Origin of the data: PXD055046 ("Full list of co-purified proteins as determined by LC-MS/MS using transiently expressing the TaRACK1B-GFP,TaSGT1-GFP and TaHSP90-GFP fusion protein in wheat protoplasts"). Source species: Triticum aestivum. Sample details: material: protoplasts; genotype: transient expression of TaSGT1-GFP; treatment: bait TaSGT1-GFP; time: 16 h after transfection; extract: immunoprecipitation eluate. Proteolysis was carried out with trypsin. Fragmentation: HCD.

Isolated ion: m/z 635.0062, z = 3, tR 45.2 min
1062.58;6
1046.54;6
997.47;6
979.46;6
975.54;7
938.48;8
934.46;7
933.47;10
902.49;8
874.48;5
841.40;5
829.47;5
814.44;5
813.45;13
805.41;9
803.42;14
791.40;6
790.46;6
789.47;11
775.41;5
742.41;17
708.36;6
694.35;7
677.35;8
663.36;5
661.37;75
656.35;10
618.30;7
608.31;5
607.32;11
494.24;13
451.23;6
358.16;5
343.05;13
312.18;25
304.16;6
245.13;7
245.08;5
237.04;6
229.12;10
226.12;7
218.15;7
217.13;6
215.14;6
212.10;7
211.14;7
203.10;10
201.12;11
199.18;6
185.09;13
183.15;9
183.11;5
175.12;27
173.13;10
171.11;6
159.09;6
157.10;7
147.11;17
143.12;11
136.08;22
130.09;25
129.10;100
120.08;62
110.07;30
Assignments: 110.07 (imm. H) | 120.08 (imm. F) | 143.12 (a2) | 171.11 (b2) | 175.12 (y1) | 212.10 (b4 2+) | 226.12 (y3 2+) | 304.16 (y2) | 451.23 (y3) | 494.24 (b5) | 607.32 (b6) | 661.37 (y5) | 694.35 (b7) | 789.47 (y6) | 997.47 (b10-H2O) | 1062.58 (y9)
Putative IDs:
  GLDHAISFSSVKPIFER | confident
Modified residues: none
Formula: C87H135N23O25
Share of listed intensity explained: 36%
Backbone bonds with an ion: 11 of 16
Neutral mass: 1901.997 Da
Residues the ladder does not order: G1-L2, D3-H4, S9-V11, P13-I14